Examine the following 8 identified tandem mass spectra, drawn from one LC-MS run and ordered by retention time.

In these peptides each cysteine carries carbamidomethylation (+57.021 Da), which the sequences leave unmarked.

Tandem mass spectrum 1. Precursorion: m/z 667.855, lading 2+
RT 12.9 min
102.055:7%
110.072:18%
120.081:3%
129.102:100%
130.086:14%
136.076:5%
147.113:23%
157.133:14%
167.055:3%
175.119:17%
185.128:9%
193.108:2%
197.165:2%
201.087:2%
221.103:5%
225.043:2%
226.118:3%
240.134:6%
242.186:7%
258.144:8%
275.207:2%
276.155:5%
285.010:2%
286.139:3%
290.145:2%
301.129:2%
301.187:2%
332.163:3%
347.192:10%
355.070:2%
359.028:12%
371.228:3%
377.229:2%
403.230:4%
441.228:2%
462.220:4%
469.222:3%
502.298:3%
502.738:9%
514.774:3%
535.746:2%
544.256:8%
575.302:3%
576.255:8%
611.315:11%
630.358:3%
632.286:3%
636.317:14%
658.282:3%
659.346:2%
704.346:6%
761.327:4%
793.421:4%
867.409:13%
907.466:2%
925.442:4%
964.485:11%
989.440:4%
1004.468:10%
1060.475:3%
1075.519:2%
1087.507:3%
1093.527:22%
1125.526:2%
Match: LKEGNYQVIDR [0.99]
Intensity explained: 23% | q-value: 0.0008 | Order not shown by the fragments: none
Marked peaks: 102.055 immonium E | 136.076 immonium Y | 175.119 y1 | 242.186 b2 | 290.145 y2 | 371.228 b3 | 403.230 y3 | 502.298 y4 | 514.774 b9-NH3^2 | 611.315 y10^2 | 630.358 y5 | 659.346 parent-NH3^2 | 793.421 y6 | 907.466 y7 | 964.485 y8 | 1075.519 y9-H2O | 1093.527 y9
Probably co-isolated: ALM[Oxidation]HYEIDAEK, charge 2, m/z 668.31; its peaks: 147.113 y1 | 185.128 b2 | 276.155 y2 | 332.163 b3 | 347.192 y3 | 462.220 y4 | 469.222 b4 | 575.302 y5 | 632.286 b5 | 704.346 y6 | 761.327 b6 | 867.409 y7 | 989.440 b8 | 1004.468 y8 | 1060.475 b9

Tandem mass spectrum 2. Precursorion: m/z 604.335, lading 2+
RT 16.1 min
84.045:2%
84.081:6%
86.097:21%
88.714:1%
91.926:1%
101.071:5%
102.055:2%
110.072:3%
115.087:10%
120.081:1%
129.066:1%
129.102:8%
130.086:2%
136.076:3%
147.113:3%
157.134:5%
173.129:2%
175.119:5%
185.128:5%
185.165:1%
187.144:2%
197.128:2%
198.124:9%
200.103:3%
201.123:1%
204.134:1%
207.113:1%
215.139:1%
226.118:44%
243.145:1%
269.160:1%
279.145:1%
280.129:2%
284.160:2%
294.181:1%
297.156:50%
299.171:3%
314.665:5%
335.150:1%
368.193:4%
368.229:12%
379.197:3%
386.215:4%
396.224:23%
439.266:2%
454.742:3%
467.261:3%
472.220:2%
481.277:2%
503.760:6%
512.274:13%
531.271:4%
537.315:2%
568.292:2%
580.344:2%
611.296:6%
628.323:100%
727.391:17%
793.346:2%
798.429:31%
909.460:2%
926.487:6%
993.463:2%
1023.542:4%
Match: IAPQAVPPVCR [0.99]
Intensity explained: 80% | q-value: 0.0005 | Order not shown by the fragments: I1-A2, P8-V9
Marked peaks: 84.045 immonium Q-NH3 | 86.097 immonium L/I | 101.071 immonium Q | 157.134 a2 | 175.119 y1 | 185.128 b2 | 197.128 VP internal | 198.124 PQ-CO internal | 200.103 QA internal | 226.118 PQ internal | 294.181 VPP internal | 297.156 APQ internal | 299.171 QAV internal | 314.665 y5^2 | 335.150 y2 | 368.193 APQA internal | 396.224 PQAV internal | 481.277 b5 | 503.760 y9-NH3^2 | 512.274 y9^2 | 531.271 y4 | 580.344 b6 | 611.296 y5-NH3 | 628.323 y5 | 727.391 y6 | 798.429 y7 | 909.460 y8-NH3 | 926.487 y8 | 1023.542 y9

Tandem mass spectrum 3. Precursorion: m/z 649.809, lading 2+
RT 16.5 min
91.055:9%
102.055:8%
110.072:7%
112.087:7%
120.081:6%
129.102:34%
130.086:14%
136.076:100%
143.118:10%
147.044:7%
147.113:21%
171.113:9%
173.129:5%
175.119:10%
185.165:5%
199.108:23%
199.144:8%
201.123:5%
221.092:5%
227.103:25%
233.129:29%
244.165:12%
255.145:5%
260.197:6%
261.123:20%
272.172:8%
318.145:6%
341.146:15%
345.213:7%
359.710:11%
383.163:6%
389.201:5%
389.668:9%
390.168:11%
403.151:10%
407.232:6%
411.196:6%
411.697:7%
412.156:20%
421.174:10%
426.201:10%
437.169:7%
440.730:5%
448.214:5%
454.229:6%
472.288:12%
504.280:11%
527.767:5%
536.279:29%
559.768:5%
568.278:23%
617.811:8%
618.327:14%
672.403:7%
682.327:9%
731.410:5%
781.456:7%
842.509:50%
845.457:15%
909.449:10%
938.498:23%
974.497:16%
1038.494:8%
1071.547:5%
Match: YPENIM[Oxidation]QM[Oxidation]LK [0.99]
Intensity explained: 51% | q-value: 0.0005 | Order not shown by the fragments: N4-I5, M6-Q7
Marked peaks: 102.055 immonium E | 129.102 y1-H2O | 130.086 y1-NH3 | 136.076 immonium Y | 147.113 y1 | 233.129 a2 | 260.197 y2 | 261.123 b2 | 341.146 PEN internal | 390.168 b3 | 407.232 y3 | 454.229 PENI internal | 536.279 y9-CH4SO^2 | 559.768 y9-NH3^2 | 568.278 y9^2 | 617.811 parent-CH4SO^2 | 618.327 y5-CH4SO | 682.327 y5 | 731.410 y6-CH4SO | 845.457 y7-CH4SO | 909.449 y7 | 974.497 y8-CH4SO | 1038.494 y8 | 1071.547 y9-CH4SO

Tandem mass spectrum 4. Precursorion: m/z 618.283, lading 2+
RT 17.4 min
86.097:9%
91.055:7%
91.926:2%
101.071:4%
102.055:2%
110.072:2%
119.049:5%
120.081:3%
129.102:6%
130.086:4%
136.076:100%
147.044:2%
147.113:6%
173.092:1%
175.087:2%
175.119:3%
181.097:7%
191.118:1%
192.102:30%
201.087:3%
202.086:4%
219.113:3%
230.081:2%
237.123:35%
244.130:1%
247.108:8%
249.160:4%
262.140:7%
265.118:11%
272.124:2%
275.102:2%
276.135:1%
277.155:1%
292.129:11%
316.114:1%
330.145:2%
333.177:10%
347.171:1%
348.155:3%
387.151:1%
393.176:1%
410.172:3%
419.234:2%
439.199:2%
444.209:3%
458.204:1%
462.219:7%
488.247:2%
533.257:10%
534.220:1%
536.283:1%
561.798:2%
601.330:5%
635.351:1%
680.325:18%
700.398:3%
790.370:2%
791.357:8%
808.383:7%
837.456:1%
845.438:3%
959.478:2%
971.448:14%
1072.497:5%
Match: YTYQFAEADK [0.99]
Intensity explained: 74% | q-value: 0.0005 | Order not shown by the fragments: none
Marked peaks: 101.071 immonium Q | 102.055 immonium E | 120.081 immonium F | 129.102 y1-H2O | 130.086 y1-NH3 | 136.076 immonium Y | 147.113 y1 | 173.092 AE-CO internal | 191.118 FA-CO internal | 201.087 AE internal | 219.113 FA internal | 237.123 a2 | 244.130 y2-H2O | 247.108 b2-H2O | 262.140 y2 | 265.118 b2 | 272.124 AEA internal | 276.135 QF internal | 292.129 YQ internal | 316.114 EAD internal | 330.145 FAE-H2O internal | 333.177 y3 | 347.171 QFA internal | 348.155 FAE internal | 387.151 AEAD internal | 393.176 TYQ internal | 410.172 b3-H2O | 439.199 YQF internal | 444.209 y4-H2O | 462.219 y4 | 533.257 y5 | 680.325 y6 | 790.370 y7-H2O | 791.357 y7-NH3 | 808.383 y7 | 971.448 y8 | 1072.497 y9

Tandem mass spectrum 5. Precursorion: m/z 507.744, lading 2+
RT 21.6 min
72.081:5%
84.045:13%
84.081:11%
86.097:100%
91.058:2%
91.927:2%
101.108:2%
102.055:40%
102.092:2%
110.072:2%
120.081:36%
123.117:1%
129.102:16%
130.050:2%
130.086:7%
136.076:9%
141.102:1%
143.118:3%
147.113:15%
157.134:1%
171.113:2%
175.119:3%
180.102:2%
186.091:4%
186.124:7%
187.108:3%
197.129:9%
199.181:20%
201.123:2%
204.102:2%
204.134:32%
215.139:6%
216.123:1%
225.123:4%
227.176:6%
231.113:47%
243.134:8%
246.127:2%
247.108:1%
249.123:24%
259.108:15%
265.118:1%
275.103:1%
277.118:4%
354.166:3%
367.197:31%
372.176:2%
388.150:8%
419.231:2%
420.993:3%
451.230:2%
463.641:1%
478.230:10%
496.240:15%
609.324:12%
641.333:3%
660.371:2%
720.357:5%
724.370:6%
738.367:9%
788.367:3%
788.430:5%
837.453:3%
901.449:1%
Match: EFELEYGK [0.99]
Intensity explained: 74% | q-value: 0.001 | Order not shown by the fragments: E1-F2
Marked peaks: 84.045 immonium E-H2O | 84.081 immonium K-NH3 | 86.097 immonium L/I | 101.108 immonium K | 102.055 a1 | 120.081 immonium F | 129.102 y1-H2O | 130.086 y1-NH3 | 136.076 immonium Y | 147.113 y1 | 186.124 y2-H2O | 187.108 y2-NH3 | 204.134 y2 | 215.139 EL-CO internal | 225.123 EL-H2O internal | 243.134 EL internal | 249.123 a2 | 259.108 b2-H2O | 277.118 b2 | 354.166 ELE-H2O internal | 367.197 y3 | 372.176 ELE internal | 388.150 b3-H2O | 478.230 y4-H2O | 496.240 y4 | 609.324 y5 | 720.357 y6-H2O | 738.367 y6

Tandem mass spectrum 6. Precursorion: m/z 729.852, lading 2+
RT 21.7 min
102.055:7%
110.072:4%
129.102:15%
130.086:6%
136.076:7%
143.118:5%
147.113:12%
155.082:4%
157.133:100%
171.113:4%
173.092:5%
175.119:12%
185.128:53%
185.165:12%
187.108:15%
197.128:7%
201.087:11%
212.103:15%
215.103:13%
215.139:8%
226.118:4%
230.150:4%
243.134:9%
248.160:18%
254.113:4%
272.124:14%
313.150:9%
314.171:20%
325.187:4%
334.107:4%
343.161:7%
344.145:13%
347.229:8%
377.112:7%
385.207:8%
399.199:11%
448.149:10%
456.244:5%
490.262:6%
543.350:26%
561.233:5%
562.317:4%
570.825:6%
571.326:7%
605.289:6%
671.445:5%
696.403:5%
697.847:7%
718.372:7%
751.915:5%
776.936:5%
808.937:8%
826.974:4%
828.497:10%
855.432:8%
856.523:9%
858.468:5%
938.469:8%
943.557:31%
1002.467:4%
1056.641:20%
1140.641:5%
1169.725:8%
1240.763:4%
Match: DVEIM[Oxidation]HLDSLDR [0.90]
Intensity explained: 16% | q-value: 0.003 | Order not shown by the fragments: D1-V2, S9-D11
Marked peaks: 102.055 immonium E | 110.072 immonium H | 175.119 y1 | 187.108 a2 | 215.103 b2 | 344.145 b3 | 490.262 y4 | 605.289 y5 | 697.847 parent-CH4SO^2 | 718.372 y6 | 855.432 y7 | 938.469 y8-CH4SO | 1002.467 y8

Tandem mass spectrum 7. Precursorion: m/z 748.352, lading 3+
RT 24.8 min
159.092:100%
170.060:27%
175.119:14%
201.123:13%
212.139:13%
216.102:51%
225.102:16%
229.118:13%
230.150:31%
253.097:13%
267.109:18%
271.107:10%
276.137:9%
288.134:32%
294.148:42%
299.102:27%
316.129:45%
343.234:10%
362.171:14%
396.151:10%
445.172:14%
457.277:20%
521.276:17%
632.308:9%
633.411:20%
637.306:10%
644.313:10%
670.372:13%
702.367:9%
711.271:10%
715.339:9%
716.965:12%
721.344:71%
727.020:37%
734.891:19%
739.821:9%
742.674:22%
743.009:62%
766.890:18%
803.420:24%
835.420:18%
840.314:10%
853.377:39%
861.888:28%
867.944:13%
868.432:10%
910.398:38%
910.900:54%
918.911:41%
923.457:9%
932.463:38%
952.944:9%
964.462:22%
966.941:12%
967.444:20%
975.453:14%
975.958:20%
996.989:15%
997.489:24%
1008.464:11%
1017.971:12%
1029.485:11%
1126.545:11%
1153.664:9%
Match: WEEEHEAAIRNELDNLM[Oxidation]K [0.90]
Intensity explained: 59% | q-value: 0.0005 | Order not shown by the fragments: W1-E2, A7-D14, M17-K18
Marked peaks: 159.092 immonium W | 230.150 y2-CH4SO | 276.137 y2-H2O | 288.134 a2 | 294.148 y2 | 316.129 b2 | 343.234 y3-CH4SO | 396.151 EEH internal | 445.172 b3 | 457.277 y4-CH4SO | 521.276 y4 | 670.372 y12-CH4SO^2 | 702.367 y12^2 | 711.271 b5 | 727.020 parent-CH4SO^3 | 734.891 y13-CH4SO^2 | 742.674 parent-NH3^3 | 766.890 y13^2 | 803.420 y14-CH4SO^2 | 835.420 y14^2 | 840.314 b6 | 853.377 b14-NH3^2 | 861.888 b14^2 | 910.398 b15-NH3^2 | 910.900 b15-NH3^2+i | 918.911 b15^2 | 932.463 y16-CH4SO^2 | 964.462 y16^2 | 966.941 b16-NH3^2 | 967.444 b16-NH3^2+i | 975.453 b16^2 | 975.958 b16^2+i

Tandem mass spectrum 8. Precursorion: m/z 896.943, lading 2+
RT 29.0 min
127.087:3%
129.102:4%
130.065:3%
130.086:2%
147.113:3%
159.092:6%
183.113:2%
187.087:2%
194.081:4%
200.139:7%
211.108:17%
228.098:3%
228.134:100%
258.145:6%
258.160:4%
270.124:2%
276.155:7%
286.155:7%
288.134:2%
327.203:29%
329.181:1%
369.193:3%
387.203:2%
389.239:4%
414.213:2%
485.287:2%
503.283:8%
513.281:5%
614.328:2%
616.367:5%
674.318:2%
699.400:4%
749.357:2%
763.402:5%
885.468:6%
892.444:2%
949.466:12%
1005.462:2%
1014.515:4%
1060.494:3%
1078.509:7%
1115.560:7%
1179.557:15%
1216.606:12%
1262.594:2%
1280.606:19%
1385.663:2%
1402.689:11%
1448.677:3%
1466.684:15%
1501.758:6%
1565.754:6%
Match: VQVWTTEGEM[Oxidation]LNIEK [0.99]
Intensity explained: 93% | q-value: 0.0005 | Order not shown by the fragments: V1-Q2
Marked peaks: 129.102 y1-H2O | 130.086 y1-NH3 | 147.113 y1 | 159.092 immonium W | 200.139 a2 | 211.108 b2-NH3 | 228.134 b2 | 258.145 y2-H2O | 258.160 VW-CO internal | 270.124 WT-H2O internal | 276.155 y2 | 286.155 VW internal | 288.134 WT internal | 327.203 b3 | 369.193 VWT-H2O internal | 387.203 VWT internal | 389.239 y3 | 414.213 QVW internal | 485.287 a4 | 503.283 y4 | 513.281 b4 | 614.328 b5 | 616.367 y5 | 699.400 y6-CH4SO | 763.402 y6 | 885.468 y8-CH4SO | 892.444 y7 | 949.466 y8 | 1014.515 y9-CH4SO | 1060.494 y9-H2O | 1078.509 y9 | 1115.560 y10-CH4SO | 1179.557 y10 | 1216.606 y11-CH4SO | 1262.594 y11-H2O | 1280.606 y11 | 1402.689 y12-CH4SO | 1448.677 y12-H2O | 1466.684 y12 | 1501.758 y13-CH4SO | 1565.754 y13

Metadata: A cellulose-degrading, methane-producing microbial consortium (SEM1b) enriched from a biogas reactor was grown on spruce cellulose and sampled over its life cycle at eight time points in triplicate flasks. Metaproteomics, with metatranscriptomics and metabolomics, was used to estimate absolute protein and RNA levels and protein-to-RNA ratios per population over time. Sample conditions: organism: SEM1b microbial consortium (Ruminiclostridium thermocellum, Coprothermobacter proteolyticus, Methanothermobacter thermautotrophicus and others); material: cells from culture; medium: spruce cellulose medium; time: 13 h. Digestion enzyme: trypsin. Fragmentation was carried out by HCD, with Q Exactive as the instrument.